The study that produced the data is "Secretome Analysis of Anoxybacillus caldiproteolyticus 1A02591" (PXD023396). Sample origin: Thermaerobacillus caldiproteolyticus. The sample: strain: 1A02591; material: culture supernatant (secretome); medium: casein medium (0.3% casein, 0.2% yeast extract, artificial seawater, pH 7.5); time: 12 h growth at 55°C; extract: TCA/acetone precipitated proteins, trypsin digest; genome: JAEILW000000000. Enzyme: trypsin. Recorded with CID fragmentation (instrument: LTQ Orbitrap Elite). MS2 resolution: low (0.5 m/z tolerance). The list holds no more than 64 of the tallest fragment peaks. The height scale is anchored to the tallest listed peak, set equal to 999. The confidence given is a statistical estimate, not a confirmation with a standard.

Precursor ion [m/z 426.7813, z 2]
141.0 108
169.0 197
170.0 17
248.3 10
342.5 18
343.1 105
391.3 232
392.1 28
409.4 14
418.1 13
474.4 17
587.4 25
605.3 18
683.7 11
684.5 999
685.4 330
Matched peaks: 684.5 = y6, 391.3 = y7++ +P, 169.0 = b2 +AP, 141.0 = a2, 343.1 = y6++ or y3-H2O, 685.4 = y6 isotope
Putative IDs:
- APPLIITK [0.99]
Modified residues: none
Precursor error: +0.0 ppm
Share of listed intensity explained: 92%
Bonds covered: 2 of 7
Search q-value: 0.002
Taxon: Thermaerobacillus caldiproteolyticus
Precursor neutral mass: 851.548 Da
Termini: one end was not made by the enzyme
Order taken from the database: P3-K8